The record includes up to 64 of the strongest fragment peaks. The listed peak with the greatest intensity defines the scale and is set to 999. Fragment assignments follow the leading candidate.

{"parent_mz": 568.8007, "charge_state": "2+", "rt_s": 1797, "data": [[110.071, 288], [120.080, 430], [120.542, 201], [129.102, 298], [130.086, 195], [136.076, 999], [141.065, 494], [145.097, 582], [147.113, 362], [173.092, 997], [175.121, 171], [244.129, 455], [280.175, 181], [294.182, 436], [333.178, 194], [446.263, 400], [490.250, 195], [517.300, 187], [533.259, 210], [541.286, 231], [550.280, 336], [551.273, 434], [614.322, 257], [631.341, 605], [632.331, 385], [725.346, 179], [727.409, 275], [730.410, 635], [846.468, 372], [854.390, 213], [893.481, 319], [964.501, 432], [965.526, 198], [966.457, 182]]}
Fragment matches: y1-H2O = 129.10, y1-NH3 = 130.09, immonium Y = 136.08, a2 = 145.10, y1 = 147.11, b2 = 173.09, b3 = 244.13, y2 = 333.18, y3 = 446.26, y4 = 517.30, y5-NH3 = 614.32, y5 = 631.34, y6 = 730.41, y7 = 893.48, y8 = 964.50
Best candidate: TAAYVNAIE(+57.02)K (0.90)
Calculated monoisotopic mass: 1135.5873 Da
Mass error: -0.4 ppm
Intensity explained: 56%
Cleavages seen: 8 of 9
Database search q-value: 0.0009
Measured neutral mass: 1135.587 Da
Residues whose order the peaks leave open: T1-A2

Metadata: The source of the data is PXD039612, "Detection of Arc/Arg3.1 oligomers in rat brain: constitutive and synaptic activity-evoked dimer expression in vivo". The origin of the sample is Rattus norvegicus. Proteins were digested with trypsin. Spectra were acquired by HCD fragmentation; the instrument was Orbitrap Exploris 480.